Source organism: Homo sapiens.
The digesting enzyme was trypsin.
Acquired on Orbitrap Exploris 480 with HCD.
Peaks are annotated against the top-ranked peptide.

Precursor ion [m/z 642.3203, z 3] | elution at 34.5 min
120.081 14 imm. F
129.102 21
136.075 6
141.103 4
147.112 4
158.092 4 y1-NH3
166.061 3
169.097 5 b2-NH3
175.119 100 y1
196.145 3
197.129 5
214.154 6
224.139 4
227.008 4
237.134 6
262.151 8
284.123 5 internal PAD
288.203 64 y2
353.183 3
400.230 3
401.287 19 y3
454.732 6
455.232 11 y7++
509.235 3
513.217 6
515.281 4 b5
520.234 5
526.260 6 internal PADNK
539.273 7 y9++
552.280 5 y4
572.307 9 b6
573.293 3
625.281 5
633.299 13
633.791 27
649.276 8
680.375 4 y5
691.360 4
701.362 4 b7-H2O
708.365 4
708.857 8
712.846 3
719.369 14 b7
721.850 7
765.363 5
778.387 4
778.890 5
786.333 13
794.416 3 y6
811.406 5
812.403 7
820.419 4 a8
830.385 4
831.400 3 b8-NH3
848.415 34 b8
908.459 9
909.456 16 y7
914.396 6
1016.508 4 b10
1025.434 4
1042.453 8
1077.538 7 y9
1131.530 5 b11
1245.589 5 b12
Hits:
1) KGTVEGFEPADNKC[+47.9847]LLR, probability 90%
Modifications: trioxidation on C14
Formula: C81H133N23O29S
Intensity explained: 58%
Bond coverage: 11 of 16
Source protein: Signal recognition particle 14 kDa protein (SRP14, P37108)
Position in protein: 43-59
Taxon: Homo sapiens